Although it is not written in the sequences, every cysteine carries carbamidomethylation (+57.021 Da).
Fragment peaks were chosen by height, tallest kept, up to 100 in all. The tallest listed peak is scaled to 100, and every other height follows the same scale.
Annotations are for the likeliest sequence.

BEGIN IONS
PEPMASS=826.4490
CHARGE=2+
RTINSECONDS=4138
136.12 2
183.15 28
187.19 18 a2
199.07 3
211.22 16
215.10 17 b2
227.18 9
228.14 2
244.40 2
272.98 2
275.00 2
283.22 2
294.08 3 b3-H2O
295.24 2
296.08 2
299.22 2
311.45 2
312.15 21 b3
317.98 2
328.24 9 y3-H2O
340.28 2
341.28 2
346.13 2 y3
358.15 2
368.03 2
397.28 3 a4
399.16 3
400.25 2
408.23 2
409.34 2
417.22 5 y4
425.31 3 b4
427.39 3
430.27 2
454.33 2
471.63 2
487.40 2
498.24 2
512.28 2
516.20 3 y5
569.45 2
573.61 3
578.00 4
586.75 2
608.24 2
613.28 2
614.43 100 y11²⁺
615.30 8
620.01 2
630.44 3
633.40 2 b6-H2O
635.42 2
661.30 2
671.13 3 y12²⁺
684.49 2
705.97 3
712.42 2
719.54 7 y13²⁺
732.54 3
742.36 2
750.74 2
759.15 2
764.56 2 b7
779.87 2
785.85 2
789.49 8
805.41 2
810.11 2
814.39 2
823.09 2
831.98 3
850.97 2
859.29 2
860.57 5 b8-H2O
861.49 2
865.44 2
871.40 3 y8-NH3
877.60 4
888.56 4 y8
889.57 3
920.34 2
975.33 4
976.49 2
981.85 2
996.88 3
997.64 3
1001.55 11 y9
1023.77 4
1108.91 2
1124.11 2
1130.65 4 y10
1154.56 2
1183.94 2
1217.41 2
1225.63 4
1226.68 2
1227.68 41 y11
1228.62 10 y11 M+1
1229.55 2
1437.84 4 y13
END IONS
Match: TLPIPELNEEVAAQK
Confidence: very high
PTMs: none
Calculated monoisotopic mass: 1650.8829 Da
Matched intensity: 55%
Cleavages seen: 9 of 14

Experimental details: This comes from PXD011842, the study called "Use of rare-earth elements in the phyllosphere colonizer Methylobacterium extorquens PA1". Taxonomy: Methylorubrum extorquens PA1. Conditions of this sample: strain: PA1; material: bacterial cells. Digestion: trypsin. Instrument: Orbitrap Fusion (fragmentation by HCD). Fragments were measured at unit resolution, so match them within 0.5 m/z.